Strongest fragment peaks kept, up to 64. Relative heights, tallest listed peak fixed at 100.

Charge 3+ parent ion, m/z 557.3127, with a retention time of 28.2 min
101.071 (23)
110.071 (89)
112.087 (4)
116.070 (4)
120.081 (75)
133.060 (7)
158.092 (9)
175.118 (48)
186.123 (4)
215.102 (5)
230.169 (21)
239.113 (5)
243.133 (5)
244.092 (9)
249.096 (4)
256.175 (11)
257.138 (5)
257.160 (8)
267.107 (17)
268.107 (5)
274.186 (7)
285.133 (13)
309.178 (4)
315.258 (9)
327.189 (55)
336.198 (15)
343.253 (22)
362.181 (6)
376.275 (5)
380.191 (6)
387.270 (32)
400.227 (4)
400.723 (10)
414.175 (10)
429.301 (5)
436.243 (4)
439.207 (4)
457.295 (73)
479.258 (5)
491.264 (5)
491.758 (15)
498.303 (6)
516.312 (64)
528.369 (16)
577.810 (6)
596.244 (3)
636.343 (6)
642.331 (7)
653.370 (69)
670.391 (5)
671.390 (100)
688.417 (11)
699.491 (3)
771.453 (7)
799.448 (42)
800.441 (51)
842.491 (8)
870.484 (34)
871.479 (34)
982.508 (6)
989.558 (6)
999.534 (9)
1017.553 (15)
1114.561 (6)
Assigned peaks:
  101.071 immonium Q
  110.071 immonium H
  112.087 immonium R-NH3
  120.081 immonium F
  158.092 y1-NH3
  175.118 y1
  215.102 VD internal
  230.169 tag ion
  239.113 HE-CO internal
  243.133 EL internal
  244.092 DQ internal
  249.096 HE-H2O internal
  256.175 y2-H2O
  257.138 FH-CO internal
  257.160 y2-NH3
  267.107 HE internal
  274.186 y2
  285.133 FH internal
  315.258 a1
  327.189 y5^2+
  343.253 b1
  362.181 HEL-H2O internal
  380.191 HEL internal
  387.270 y3
  400.723 y6^2+
  414.175 FHE internal
  429.301 a2
  436.243 y7^2+
  457.295 b2
  479.258 HELV internal
  491.264 y8-H2O^2+
  491.758 y8-NH3^2+
  498.303 y4-H2O
  516.312 y4
  528.369 a3
  577.810 b8^2+
  636.343 y5-NH3
  642.331 b9^2+
  653.370 y5
  671.390 b4
  771.453 a5
  799.448 b5
  800.441 y6
  842.491 a6
  870.484 b6
  871.479 y7
  982.508 y8-NH3
  989.558 a7
  999.534 y8
  1017.553 b7
  1114.561 y9
Best match: (+229.16)-LNVDQAFHELVR
Reliability: almost certain
Not ruled out: -
Mods: a TMT 6/10/11-plex tag on the N-terminus | Molecular formula: C72[13C]4H121N20[15N]O21 | Intensity explained: 94% | Bond coverage: 11 of 11 | From protein: Related RAS viral (r-ras) onco homolog (RRAS, Q5ZIW8) | Residues: 161-172 | Precursor neutral mass: 1668.916 Da

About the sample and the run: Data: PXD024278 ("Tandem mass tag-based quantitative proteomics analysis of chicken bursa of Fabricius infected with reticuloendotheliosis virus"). The analysed material came from Gallus gallus. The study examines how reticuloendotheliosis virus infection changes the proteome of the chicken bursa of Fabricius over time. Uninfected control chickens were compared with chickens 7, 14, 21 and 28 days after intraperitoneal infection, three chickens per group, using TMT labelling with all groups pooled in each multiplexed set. Conditions of this sample: strain: specific-pathogen-free chicken; material: bursa of Fabricius; fraction: 5. The proteins underwent trypsin digestion. Spectra were recorded on Q Exactive Plus using HCD fragmentation.